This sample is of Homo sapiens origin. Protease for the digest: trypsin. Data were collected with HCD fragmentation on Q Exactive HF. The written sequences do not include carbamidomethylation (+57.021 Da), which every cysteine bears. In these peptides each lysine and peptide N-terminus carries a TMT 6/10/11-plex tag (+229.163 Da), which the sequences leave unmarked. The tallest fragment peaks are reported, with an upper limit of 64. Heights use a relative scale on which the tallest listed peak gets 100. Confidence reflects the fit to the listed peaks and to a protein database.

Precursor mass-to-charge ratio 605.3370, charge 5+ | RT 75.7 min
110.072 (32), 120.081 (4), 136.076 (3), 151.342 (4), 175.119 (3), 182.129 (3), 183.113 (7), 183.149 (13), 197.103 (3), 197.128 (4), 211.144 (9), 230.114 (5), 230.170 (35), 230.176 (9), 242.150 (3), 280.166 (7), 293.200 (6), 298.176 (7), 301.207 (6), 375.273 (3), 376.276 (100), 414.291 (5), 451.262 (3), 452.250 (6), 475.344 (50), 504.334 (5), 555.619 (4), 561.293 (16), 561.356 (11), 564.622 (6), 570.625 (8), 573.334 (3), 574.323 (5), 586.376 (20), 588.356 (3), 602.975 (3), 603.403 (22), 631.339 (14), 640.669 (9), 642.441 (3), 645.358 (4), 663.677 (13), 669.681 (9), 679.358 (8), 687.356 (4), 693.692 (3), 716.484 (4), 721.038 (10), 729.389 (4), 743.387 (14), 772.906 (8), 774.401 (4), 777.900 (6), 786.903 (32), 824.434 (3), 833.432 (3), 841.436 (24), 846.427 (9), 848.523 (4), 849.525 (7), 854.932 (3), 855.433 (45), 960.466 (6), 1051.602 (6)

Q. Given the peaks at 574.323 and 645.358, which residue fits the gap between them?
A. With a residue mass of 71.037, alanine (A) matches the gap of 71.035.

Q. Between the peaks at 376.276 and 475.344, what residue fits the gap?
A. Observed difference: 99.068. Matching residue: valine (V). Residue mass: 99.068.

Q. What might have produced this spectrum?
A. ALCAEADRLQQSHPLSATQIQVK
Match confidence: 99%

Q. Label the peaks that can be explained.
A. {"376.28": "y1", "475.34": "y2", "603.40": "y3", "716.48": "y4", "301.21": "b1", "414.29": "b2", "574.32": "b3", "645.36": "b4", "774.40": "b5", "960.47": "b7", "679.36": "b10^2", "743.39": "b11^2", "786.90": "b12^2", "855.43": "b13^2", "570.63": "b13^3", "602.98": "b14^3", "640.67": "b15^3", "669.68": "b16^3", "586.38": "y3-NH3", "777.90": "b12-H2O^2", "846.43": "b13-H2O^2", "183.15": "internal PL-CO", "211.14": "internal PL", "230.11": "internal TQ", "242.15": "internal LQ", "280.17": "internal PLS-H2O", "298.18": "internal PLS", "110.07": "immonium H", "230.17": "whole tag"}

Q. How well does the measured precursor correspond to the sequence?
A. Since the calculated m/z is 605.3360, the error works out to +1.7 ppm.

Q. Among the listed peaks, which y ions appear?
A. y1, y2, y3 and y4.

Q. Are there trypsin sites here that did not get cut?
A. 1 in total, after R8.

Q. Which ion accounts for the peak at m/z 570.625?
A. For m/z 570.625, the assignment is b13^3: the first 13 residues (ALCAEADRLQQSH), charge 3+.